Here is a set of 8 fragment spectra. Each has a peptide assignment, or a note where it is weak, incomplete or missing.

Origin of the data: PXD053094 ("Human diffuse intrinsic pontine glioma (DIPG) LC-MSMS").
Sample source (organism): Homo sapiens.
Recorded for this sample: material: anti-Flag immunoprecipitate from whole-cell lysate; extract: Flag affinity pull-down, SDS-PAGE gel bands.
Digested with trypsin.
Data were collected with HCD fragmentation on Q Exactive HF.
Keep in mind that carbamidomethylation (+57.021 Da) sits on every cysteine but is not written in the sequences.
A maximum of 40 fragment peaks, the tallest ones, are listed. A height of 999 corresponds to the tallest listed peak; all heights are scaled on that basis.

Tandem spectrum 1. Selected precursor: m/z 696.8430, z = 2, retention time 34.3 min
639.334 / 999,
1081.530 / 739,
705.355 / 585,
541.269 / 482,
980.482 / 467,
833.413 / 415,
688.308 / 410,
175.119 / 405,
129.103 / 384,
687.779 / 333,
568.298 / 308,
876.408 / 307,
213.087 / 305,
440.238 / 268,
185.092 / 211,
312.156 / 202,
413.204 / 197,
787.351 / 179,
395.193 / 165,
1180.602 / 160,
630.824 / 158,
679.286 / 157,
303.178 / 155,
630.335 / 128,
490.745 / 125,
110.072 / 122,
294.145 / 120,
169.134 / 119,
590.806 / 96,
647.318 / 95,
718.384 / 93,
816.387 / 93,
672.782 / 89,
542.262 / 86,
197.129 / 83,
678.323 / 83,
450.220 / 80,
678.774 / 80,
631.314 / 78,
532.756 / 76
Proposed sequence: DPVTFQHQHQR (prob. 0.99)
Monoisotopic mass: 1391.6694 Da | Measured neutral mass: 1391.671 Da
Peak assignments: y(1) (175.12), y(2) (303.18), y(3) (440.24), y(4) (568.30), y(5) (705.36), y(6) (833.41), y(7) (980.48), y(7)++ (490.75), y(8) (1081.53), y(8)++ (541.27), y(9) (1180.60), y(9)++ (590.81), y(10)++ (639.33), b(2) (213.09), b(3) (312.16), b(4) (413.20), y(6)-NH3 (816.39), y(8)-NH3++ (532.76), b(3)-H2O (294.15), b(4)-H2O (395.19), b(5)-H2O (542.26), a(2) (185.09), int(PV-CO) (169.13), int(PV) (197.13), imm H (110.07)

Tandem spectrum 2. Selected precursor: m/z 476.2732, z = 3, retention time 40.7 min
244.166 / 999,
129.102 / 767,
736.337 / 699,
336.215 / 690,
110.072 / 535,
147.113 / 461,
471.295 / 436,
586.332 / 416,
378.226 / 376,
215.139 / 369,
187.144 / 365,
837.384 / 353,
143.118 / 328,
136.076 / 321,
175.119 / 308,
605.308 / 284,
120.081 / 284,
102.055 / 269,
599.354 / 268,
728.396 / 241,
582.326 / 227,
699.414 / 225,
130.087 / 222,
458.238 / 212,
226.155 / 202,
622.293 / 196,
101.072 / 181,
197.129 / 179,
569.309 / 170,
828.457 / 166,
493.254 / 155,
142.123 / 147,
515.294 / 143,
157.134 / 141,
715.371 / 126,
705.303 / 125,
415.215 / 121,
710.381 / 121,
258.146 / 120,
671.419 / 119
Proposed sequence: KRTEALEQGGLPK (prob. 0.99)
Monoisotopic mass: 1425.7940 Da | Measured neutral mass: 1425.798 Da
Peak assignments: y(1) (147.11), y(2) (244.17), y(5) (471.30), y(6) (599.35), y(7) (728.40), b(4) (515.29), b(5) (586.33), b(6) (699.41), b(7) (828.46), y(1)-H2O (129.10), y(1)-NH3 (130.09), y(2)-H2O (226.16), y(6)-NH3 (582.33), y(7)-H2O (710.38), b(5)-NH3 (569.31), a(6) (671.42), int(RTEA) (458.24), imm Q (101.07), imm E (102.06)

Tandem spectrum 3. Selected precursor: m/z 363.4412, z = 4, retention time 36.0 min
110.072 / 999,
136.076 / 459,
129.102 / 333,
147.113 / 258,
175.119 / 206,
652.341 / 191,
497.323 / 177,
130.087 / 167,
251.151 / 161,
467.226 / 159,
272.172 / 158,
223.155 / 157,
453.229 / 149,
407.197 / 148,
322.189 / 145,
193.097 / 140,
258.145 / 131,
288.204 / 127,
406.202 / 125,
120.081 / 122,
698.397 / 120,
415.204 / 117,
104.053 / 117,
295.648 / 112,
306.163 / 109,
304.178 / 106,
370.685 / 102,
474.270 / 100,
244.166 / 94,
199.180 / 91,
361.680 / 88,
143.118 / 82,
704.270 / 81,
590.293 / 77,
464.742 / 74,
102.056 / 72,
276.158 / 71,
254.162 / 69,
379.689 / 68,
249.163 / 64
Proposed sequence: HIAMHYSNPRPK (prob. 0.99)
Monoisotopic mass: 1449.7299 Da | Measured neutral mass: 1449.736 Da
Peak assignments: y(1) (147.11), y(2) (244.17), y(4) (497.32), y(4)++ (249.16), y(6) (698.40), b(2) (251.15), b(3) (322.19), b(4) (453.23), b(5) (590.29), b(5)++ (295.65), y(1)-H2O (129.10), y(1)-NH3 (130.09), b(3)-H2O (304.18), a(2) (223.16), int(PR) (254.16), imm M (104.05), imm H (110.07), imm Y (136.08)

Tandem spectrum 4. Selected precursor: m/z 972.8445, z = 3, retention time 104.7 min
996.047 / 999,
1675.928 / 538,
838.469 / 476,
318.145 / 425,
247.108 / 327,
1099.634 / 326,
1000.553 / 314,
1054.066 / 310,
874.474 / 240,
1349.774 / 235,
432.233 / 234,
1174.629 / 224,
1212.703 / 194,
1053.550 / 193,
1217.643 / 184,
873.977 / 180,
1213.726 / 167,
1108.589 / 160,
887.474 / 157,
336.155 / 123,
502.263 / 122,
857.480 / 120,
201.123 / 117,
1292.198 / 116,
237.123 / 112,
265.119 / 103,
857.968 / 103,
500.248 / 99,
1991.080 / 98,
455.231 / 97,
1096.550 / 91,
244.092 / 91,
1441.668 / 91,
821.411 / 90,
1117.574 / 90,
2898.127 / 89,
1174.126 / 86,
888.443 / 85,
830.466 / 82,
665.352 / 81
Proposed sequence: YTAFSLQDPFAPTQHLVLNLLDAWR (prob. 0.99)
Monoisotopic mass: 2915.4970 Da | Measured neutral mass: 2915.512 Da
Peak assignments: y(3) (432.23), y(7) (887.47), y(8) (1000.55), y(9) (1099.63), y(10) (1212.70), y(11) (1349.77), y(14) (1675.93), y(14)++ (838.47), y(15)++ (873.98), y(17) (1991.08), y(17)++ (996.05), y(18)++ (1053.55), y(19)++ (1117.57), y(20)++ (1174.13), y(21)++ (1217.64), b(2) (265.12), b(3) (336.16), y(19)-H2O++ (1108.59), b(2)-H2O (247.11), b(3)-H2O (318.15), a(2) (237.12), int(SL) (201.12), int(QD) (244.09), y(15)++ iso1 (874.47), y(20)++ iso1 (1174.63)

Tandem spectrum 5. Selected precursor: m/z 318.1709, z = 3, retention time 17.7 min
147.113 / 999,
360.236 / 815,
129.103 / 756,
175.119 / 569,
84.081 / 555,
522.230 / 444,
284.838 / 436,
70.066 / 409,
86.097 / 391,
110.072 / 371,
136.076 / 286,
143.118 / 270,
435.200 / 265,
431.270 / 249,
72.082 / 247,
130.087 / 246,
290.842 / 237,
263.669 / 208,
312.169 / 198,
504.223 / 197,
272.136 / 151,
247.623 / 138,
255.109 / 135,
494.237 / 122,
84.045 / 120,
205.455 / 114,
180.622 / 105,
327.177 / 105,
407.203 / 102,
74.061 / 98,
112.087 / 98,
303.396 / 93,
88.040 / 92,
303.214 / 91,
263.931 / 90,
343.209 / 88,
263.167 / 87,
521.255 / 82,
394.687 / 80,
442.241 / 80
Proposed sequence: DRYSAGKR (prob. 0.99)
Monoisotopic mass: 951.4886 Da | Measured neutral mass: 951.491 Da
Peak assignments: y(1) (175.12), y(2) (303.21), y(3) (360.24), y(3)++ (180.62), y(4) (431.27), b(2) (272.14), b(3) (435.20), b(4) (522.23), y(3)-NH3 (343.21), b(2)-NH3 (255.11), b(4)-H2O (504.22), a(1) (88.04), a(3) (407.20), a(4) (494.24), precursor-H2O+++ (312.17), imm K-NH3 (84.08), imm R-NH3 (112.09), imm Y (136.08)

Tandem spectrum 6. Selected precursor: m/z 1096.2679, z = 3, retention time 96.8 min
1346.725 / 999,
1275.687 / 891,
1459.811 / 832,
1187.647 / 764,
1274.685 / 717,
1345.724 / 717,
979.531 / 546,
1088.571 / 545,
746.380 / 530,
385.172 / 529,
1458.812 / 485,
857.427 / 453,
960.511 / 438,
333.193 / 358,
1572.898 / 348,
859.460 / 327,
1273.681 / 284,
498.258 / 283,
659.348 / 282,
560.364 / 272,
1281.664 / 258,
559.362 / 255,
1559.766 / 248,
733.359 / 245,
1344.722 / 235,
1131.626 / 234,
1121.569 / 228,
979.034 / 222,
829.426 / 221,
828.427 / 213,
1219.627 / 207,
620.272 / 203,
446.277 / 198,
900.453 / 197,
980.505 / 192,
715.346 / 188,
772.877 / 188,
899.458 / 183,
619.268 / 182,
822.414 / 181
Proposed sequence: IVLATNIAETSITINDIVHVVDSGLHKEER (prob. 0.60)
Measured neutral mass: 3285.782 Da
Peak assignments: y(17)++ (980.51), y(23)++ (1281.66)

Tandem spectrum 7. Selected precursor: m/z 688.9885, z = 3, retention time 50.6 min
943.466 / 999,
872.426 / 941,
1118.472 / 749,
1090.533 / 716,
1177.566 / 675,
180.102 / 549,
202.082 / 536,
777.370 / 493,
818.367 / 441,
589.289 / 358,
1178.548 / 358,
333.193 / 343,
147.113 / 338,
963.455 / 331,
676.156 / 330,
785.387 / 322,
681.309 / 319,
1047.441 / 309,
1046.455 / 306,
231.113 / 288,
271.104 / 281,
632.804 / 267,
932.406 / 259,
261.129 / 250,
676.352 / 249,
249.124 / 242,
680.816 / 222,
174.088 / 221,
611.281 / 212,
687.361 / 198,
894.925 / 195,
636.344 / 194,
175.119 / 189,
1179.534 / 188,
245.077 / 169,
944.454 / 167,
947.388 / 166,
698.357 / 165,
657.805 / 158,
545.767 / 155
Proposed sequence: EFDEDVYNHKTPESNIK (prob. 0.60)
Measured neutral mass: 2063.944 Da
Peak assignments: y(1) (147.11), y(6) (687.36), y(15)++ (894.93), a(2) (249.12)

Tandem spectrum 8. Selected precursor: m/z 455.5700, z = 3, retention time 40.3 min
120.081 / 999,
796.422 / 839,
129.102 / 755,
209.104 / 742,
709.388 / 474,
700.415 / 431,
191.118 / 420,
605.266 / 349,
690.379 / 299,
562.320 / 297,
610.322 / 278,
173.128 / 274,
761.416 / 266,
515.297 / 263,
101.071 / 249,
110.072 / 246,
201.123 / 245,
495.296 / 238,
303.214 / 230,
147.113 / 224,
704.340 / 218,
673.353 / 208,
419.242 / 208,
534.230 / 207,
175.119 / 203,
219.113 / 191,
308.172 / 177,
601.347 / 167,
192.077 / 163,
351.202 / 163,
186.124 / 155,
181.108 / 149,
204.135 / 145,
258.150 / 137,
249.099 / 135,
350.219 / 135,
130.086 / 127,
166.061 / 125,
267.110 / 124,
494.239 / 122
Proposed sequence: EHLNIQDPDKR (prob. 0.90)
Monoisotopic mass: 1363.6844 Da | Measured neutral mass: 1363.688 Da
Peak assignments: y(1) (175.12), y(2) (303.21), y(4) (515.30), y(4)++ (258.15), b(2) (267.11), b(4) (494.24), b(2)-H2O (249.10), imm Q (101.07), imm H (110.07)